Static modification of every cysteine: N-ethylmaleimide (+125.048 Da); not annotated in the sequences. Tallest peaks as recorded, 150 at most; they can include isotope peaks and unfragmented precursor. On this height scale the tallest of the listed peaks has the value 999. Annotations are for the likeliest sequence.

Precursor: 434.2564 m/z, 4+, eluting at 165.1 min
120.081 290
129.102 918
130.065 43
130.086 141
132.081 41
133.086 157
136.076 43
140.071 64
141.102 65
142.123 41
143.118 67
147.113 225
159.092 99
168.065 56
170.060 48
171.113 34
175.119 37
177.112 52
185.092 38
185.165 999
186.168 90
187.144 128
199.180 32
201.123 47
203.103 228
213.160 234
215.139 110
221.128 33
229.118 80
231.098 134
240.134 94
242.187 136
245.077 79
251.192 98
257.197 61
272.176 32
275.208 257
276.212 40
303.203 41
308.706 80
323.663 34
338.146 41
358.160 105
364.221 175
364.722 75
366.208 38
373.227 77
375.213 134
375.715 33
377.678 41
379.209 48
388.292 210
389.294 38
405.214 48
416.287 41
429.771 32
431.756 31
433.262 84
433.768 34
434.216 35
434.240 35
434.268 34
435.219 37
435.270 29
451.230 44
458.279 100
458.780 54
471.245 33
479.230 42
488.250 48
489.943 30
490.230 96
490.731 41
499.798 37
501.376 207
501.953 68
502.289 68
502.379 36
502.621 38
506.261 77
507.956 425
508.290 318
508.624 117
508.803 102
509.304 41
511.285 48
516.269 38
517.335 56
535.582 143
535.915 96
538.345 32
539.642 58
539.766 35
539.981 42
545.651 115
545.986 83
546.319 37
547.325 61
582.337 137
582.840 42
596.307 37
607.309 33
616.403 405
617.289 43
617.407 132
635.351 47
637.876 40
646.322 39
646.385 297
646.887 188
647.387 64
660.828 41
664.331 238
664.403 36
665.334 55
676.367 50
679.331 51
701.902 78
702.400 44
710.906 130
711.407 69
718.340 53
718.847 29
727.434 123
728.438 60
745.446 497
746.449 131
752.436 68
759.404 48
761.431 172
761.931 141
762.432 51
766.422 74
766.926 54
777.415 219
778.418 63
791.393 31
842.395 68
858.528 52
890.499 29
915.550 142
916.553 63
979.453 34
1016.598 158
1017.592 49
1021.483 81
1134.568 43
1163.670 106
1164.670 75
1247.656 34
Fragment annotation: 120.081 -> imm. F, 129.102 -> y1-H2O, 130.086 -> y1-NH3, 143.118 -> int GL-CO, 147.113 -> y1, 171.113 -> int GL, 185.165 -> a2, 186.168 -> a2 iso1, 187.144 -> int LT-CO, 201.123 -> int DL-CO, 203.103 -> int TE-CO, 213.160 -> b2, 215.139 -> int LT, 229.118 -> int DL, 231.098 -> int TE, 242.187 -> int LK, 245.077 -> int ED, 251.192 -> y4++, 257.197 -> y2-H2O, 275.208 -> y2, 276.212 -> y2 iso1, 308.706 -> y5++, 358.160 -> int LED, 364.221 -> y6-H2O++, 364.722 -> y6-H2O++ iso1, 373.227 -> y6++, 388.292 -> y3, 389.294 -> y3 iso1, 405.214 -> int EKF, 429.771 -> y7++, 434.240 -> int KFTG, 458.279 -> y8++, 458.780 -> y8++ iso1, 471.245 -> int LEDL, 499.798 -> y9-H2O++, 501.376 -> y4, 502.379 -> y4 iso1, 506.261 -> int TEKF, 507.956 -> y13+++, 508.290 -> y13+++ iso1, 508.624 -> y13+++ iso2, 508.803 -> y9++, 509.304 -> y9++ iso1, 545.651 -> y14+++, 545.986 -> y14+++ iso1, 546.319 -> y14+++ iso2, 582.337 -> y10++, 582.840 -> y10++ iso1, 616.403 -> y5, 617.407 -> y5 iso1, 637.876 -> y11-NH3++, 646.385 -> y11++, 646.887 -> y11++ iso1, 647.387 -> y11++ iso2, 701.902 -> y12-H2O++, 702.400 -> y12-H2O++ iso1, 710.906 -> y12++, 711.407 -> y12++ iso1, 727.434 -> y6-H2O, 728.438 -> y6-H2O iso1, 745.446 -> y6, 746.449 -> y6 iso1, 761.431 -> y13++, 761.931 -> y13++ iso1, 762.432 -> y13++ iso2, 858.528 -> y7, 915.550 -> y8, 916.553 -> y8 iso1, 1016.598 -> y9, 1163.670 -> y10, 1164.670 -> y10 iso1
Suggested sequence: VLTEKFTGLEDLLKK
Confidence: secure
Runners-up: -
Elemental formula: C80H136N18O24
Theoretical neutral mass: 1732.9975 Da
Precursor mass error: -0.6 ppm
Explained intensity: 70%
Bond coverage: 14 of 14
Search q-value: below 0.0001
Probable second peptide in the scan: IWDELVHYYHGFR/4 at m/z 434.47, with 175.119 -> y1, 379.209 -> y3, 516.269 -> y4, 679.331 -> y5, 842.395 -> y6, 979.453 -> y7

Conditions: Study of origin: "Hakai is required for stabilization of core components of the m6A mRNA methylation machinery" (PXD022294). The biological source of the sample is Drosophila melanogaster. Conditions of this sample: strain: S2R+; material: cells; genotype: control knockdown (lacZ dsRNA). Digest: trypsin. Instrument: Q Exactive Plus, HCD.